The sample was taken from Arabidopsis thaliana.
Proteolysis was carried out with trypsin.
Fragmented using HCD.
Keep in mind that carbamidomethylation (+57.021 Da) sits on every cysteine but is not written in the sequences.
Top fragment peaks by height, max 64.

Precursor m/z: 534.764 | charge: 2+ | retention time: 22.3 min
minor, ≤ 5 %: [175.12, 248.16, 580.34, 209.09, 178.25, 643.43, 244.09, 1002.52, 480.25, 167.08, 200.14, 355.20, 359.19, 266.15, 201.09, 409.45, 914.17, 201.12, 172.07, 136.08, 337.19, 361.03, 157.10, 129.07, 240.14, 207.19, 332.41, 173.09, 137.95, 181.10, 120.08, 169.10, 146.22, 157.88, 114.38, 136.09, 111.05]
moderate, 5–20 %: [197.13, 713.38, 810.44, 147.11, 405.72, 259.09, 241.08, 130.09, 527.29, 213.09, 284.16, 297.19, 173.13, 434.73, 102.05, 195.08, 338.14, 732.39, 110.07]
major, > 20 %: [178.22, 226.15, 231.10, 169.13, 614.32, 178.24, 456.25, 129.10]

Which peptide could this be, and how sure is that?
EEPVSAPKPD (99%)

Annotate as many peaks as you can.
102.05 a1, 213.09 y2-H2O, 231.10 y2, 241.08 b2-H2O, 259.09 b2, 266.15 int PVS-H2O, 284.16 int PVS, 297.19 int APK, 338.14 b3-H2O, 355.20 int PVSA, 359.19 y3, 405.72 y8(2+), 456.25 y4, 527.29 y5, 580.34 int PVSAPK, 614.32 y6, 713.38 y7, 810.44 y8

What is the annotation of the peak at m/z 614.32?
The m/z 614.32 peak is y6, meaning the last 6 residues (SAPKPD), charge 1+.

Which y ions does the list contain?
y2, y3, y4, y5, y6, y7 and y8.

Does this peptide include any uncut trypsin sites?
There are none.

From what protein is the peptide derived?
Proton pump-interactor 1 (PPI1, O23144), residues 417 to 426; the same sequence is also encoded elsewhere (other genes: 4).